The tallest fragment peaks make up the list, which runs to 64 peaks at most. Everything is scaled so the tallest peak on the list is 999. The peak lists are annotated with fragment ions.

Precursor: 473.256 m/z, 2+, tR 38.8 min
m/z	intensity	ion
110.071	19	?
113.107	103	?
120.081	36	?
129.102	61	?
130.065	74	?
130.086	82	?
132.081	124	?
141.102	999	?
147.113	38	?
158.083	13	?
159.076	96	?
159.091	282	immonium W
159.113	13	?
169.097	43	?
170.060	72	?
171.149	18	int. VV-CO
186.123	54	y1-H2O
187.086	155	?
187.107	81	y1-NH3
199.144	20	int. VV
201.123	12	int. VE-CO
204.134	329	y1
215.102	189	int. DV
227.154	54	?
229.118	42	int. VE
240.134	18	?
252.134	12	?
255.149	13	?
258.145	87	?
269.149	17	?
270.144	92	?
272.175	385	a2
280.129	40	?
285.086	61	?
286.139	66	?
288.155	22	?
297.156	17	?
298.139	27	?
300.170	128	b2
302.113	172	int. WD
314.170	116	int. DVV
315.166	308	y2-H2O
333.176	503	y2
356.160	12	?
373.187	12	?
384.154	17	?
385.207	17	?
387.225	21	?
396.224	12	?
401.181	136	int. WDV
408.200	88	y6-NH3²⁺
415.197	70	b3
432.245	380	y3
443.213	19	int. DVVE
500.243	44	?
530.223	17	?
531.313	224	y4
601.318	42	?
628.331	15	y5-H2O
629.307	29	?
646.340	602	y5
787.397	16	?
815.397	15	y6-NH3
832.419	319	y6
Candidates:
  IWDVVEK[Carbamidomethyl]	40%
  IWDVVE[Carbamidomethyl]K	35%
  other	25%
The site of the modification is ambiguous.
Observed mass: 944.497 Da

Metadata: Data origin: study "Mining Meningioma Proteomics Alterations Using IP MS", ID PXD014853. The sample derives from Homo sapiens. Tumor tissue lysate precleared on Protein G beads, immunoprecipitated with antibody-conjugated beads against ANXA2, complex separated by SDS-PAGE, trypsin digested; LC-MS/MS on Q Exactive Orbitrap, analyzed in Proteome Discoverer. Recorded for this sample: material: brain tumor tissue lysate; treatment: immunoprecipitation with anti-ANXA2 antibody; extract: ANXA2 immunoprecipitate, SDS-PAGE separated. The digesting enzyme was trypsin. Tandem mass spectra were obtained on Q Exactive by means of HCD fragmentation.